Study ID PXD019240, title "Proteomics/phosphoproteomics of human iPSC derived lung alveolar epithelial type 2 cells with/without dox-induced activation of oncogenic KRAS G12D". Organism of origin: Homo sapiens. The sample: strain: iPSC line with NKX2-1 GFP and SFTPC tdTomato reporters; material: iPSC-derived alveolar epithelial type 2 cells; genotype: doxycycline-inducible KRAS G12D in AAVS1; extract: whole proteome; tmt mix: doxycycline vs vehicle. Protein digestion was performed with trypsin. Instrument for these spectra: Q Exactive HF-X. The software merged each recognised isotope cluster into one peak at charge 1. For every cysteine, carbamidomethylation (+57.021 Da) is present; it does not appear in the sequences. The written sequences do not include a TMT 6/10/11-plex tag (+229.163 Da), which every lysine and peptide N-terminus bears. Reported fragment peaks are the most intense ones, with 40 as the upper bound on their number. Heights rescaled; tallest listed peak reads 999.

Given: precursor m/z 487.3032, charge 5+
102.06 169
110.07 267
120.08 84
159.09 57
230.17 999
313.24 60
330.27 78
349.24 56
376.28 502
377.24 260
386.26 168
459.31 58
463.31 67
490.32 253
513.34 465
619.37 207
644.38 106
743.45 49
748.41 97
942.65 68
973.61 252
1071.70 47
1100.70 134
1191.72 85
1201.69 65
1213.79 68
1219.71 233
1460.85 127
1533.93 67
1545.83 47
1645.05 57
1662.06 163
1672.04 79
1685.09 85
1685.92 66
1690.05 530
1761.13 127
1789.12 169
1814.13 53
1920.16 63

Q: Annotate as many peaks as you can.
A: 102.06 imm E, 110.07 imm H, 120.08 imm F, 230.17 tag ion, 349.24 a1, 376.28 y1, 377.24 b1, 490.32 b2, 513.34 y2, 619.37 b3, 644.38 y3, 743.45 y4, 748.41 b4, 942.65 int. NKIK, 1100.70 y5, 1191.72 a6, 1201.69 b6-H2O, 1213.79 y6, 1219.71 b6, 1662.06 a8, 1672.04 b8-H2O, 1685.09 y8, 1690.05 b8, 1761.13 a9, 1789.12 b9, 1814.13 y9, 1920.16 b10

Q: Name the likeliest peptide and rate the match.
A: FLEENKIKVMHK
Posterior probability: 99%